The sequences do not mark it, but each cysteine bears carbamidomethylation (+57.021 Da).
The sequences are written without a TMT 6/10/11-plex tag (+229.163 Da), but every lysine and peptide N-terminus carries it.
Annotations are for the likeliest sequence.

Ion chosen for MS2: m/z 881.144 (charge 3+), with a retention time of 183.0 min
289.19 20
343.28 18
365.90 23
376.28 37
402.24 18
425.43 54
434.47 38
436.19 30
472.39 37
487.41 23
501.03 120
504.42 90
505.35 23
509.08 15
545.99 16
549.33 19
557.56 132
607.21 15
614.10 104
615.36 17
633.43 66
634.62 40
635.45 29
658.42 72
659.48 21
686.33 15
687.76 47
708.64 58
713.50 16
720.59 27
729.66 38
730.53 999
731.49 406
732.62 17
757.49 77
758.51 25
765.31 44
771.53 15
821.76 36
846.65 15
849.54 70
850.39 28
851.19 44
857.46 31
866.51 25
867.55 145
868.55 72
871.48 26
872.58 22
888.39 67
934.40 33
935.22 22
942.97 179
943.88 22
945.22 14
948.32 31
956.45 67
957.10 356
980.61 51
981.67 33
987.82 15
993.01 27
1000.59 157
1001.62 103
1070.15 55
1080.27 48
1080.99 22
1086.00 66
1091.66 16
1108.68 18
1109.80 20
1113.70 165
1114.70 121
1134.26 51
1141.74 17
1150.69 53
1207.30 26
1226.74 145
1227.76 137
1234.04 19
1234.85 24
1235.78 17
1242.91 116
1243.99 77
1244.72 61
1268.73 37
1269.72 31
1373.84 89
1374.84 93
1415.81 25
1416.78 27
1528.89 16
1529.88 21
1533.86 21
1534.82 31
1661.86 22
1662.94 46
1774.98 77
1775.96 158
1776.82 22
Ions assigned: 376.28: y(1) +K | 504.42: y(2) +Q | 633.43: y(3) +E | 730.53: y(4) +P | 365.90: y(4)²⁺ | 867.55: y(5) +H | 434.47: y(5)²⁺ | 980.61: y(6) +L | 1108.68: y(7) +Q | 1268.73: y(8) +C | 1415.81: y(9) +F | 708.64: y(9)²⁺ | 1528.89: y(10) +L | 821.76: y(11)²⁺ +I | 942.97: y(13)²⁺ +NE | 343.28: b(1) +I | 472.39: b(2) +E | 658.42: b(4) +GE | 757.49: b(5) +V | 871.48: b(6) +N | 1000.59: b(7) +E | 501.03: b(7)²⁺ | 1113.70: b(8) +I | 557.56: b(8)²⁺ | 1226.74: b(9) +L | 614.10: b(9)²⁺ | 1373.84: b(10) +F | 1533.86: b(11) +C | 1661.86: b(12) +Q | 1774.98: b(13) +L | 487.41: y(2)-NH3 | 849.54: y(5)-H2O | 505.35: y(2) M+1 | 659.48: b(4) M+1 | 731.49: y(4) M+1 | 850.39: y(5)-H2O M+1 | 868.55: y(5) M+1 | 981.67: y(6) M+1 | 1001.62: b(7) M+1 | 1114.70: b(8) M+1 | 1227.76: b(9) M+1 | 1269.72: y(8) M+1 | 1374.84: b(10) M+1 | 1416.78: y(9) M+1
Peptide matches: {"IEGEVNEILFCQLHPEQK": "99%"}
Modified residues: only the fixed ones
Chemical formula: C112[13C]8H191N27[15N]2O35S
Calculated mass: 2640.3987 Da
Backbone bonds with an ion: 16 of 17
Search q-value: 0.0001
Protein match: eEF1A lysine and N-terminal methyltransferase (METTL13, Q8N6R0)
Position in protein: 642-659
Residues whose order the peaks leave open: G3-E4

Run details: Species: Homo sapiens. Protease: trypsin. Tandem mass spectra were obtained on Orbitrap Fusion Lumos by means of CID fragmentation. Fragment tolerance: 0.5 m/z.